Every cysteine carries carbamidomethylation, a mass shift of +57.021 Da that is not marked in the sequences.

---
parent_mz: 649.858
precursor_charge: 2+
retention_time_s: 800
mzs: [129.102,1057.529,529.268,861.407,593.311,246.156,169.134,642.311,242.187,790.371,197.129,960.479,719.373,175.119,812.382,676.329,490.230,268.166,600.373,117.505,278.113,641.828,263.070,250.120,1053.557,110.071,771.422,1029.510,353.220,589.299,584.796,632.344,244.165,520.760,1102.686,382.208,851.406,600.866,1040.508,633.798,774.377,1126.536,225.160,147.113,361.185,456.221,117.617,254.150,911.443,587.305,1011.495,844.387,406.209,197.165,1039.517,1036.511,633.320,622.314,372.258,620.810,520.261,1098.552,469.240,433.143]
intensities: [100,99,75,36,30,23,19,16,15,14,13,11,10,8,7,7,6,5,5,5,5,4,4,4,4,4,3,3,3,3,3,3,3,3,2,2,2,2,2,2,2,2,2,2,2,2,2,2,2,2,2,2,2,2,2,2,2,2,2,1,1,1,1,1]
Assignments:
175.119 y1
246.156 y2
361.185 y3
490.230 y4
589.299 y5
676.329 y6
790.371 y7
861.407 y8
960.479 y9
1057.529 y10
529.268 y10++
593.311 y11++
242.187 b2
1053.557 b10
844.387 y8-NH3
1039.517 y10-H2O
1040.508 y10-NH3
520.261 y10-H2O++
520.760 y10-NH3++
584.796 y11-NH3++
225.160 b2-NH3
169.134 int. PV-CO
197.129 int. PV
268.166 int. PVA
382.208 int. PVAN
469.240 int. PVANS
Suggested sequence: LKPVANSVEDAR
P(correct): 0.99
Could also be: -
Bonds covered: 11 of 11
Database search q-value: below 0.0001
Protein: Raftlin (Rftn1, Q6A0D4)
Measured neutral mass: 1297.701 Da
Stretches of unproven order: none

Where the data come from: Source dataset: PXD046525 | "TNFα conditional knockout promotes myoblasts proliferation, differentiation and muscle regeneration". The sample material stems from Mus musculus. Conditions of this sample: material: primary myoblasts; genotype: floxed control (Tnf flox); time: 2 days differentiation; extract: nuclear protein fraction. Digestion protease: trypsin. The mass spectrometer used was Orbitrap Exploris 480, with HCD as the fragmentation method.